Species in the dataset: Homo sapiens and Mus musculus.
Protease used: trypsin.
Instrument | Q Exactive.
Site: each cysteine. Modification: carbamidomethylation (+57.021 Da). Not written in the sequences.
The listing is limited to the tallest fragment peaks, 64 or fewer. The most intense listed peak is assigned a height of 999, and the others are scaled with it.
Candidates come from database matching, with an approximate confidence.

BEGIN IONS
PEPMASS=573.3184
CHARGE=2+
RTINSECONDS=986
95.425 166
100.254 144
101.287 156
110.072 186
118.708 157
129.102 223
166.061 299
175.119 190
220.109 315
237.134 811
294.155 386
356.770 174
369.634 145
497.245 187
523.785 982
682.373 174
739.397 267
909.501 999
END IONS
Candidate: VHGIGGGHKQR, 99%
PTMs: none
Matched intensity: 67%
Cleavages seen: 6 of 10
Source protein: Large ribosomal subunit protein uL2m (MRPL2, Q5T653)
Protein's organism: Homo sapiens
Peak assignments:
175.119	y1
682.373	y6
739.397	y7
909.501	y9
523.785	y10^2
237.134	b2
294.155	b3
110.072	imm. H